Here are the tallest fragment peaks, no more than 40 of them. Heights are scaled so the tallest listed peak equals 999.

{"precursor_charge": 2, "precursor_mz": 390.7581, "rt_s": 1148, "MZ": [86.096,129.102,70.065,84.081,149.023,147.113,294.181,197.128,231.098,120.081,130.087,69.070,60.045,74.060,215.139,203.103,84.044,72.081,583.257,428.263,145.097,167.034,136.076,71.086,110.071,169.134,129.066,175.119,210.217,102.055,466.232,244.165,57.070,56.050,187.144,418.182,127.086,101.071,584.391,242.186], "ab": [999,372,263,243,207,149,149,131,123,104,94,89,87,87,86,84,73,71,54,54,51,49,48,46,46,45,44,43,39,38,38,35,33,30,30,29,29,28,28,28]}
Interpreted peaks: no ion series assigned
Hits: not identified

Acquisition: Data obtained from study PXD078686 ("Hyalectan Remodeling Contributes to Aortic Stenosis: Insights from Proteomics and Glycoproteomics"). Taxonomy: Homo sapiens. Sample conditions: material: aortic valve leaflet; extract: 4 M guanidine hydrochloride extract (core matrisome), deglycosylated. The protease used was trypsin. For these measurements the instrument was Q Exactive HF and fragmentation was done by HCD.